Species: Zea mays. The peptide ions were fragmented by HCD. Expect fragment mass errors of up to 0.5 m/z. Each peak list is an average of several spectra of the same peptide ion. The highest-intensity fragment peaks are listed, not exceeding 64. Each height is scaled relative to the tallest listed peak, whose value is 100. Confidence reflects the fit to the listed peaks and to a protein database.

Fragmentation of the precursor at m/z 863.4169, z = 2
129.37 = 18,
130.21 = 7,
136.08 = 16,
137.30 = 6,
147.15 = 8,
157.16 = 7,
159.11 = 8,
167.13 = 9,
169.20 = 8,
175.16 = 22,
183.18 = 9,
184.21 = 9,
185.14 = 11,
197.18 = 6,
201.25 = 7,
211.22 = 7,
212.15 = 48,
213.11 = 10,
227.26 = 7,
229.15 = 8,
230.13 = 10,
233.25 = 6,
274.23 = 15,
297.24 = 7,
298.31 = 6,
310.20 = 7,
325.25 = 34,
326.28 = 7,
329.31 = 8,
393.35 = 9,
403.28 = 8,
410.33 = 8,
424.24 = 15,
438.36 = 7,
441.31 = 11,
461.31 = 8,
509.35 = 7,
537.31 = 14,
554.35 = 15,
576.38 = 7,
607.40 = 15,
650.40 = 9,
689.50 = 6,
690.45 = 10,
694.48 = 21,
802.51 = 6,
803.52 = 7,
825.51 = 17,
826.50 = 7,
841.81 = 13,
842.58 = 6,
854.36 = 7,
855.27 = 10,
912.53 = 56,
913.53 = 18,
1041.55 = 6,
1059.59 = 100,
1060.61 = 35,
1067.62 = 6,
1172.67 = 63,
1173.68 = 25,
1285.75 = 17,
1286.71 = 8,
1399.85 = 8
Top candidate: DNPNLLFSMSGFEVR, very strong
Chemical formula: C76H116N20O24S | Share of listed intensity explained: 64%
Fragment ions: 175.16 is y1 | 274.23 is y2 | 403.28 is y3 | 607.40 is y5 | 694.48 is y6 | 825.51 is y7 | 912.53 is y8 | 1059.59 is y9 | 1172.67 is y10 | 1285.75 is y11 | 1399.85 is y12 | 230.13 is b2 | 441.31 is b4 | 554.35 is b5 | 157.16 is y1-H2O | 1041.55 is y9-H2O | 212.15 is b2-H2O | 310.20 is b3-NH3 | 424.24 is b4-NH3 | 537.31 is b5-NH3 | 650.40 is b6-NH3 | 855.27 is precursor-NH3++ | 826.50 is y7 iso1 | 913.53 is y8 iso1 | 1060.61 is y9 iso1 | 1173.68 is y10 iso1 | 1286.71 is y11 iso1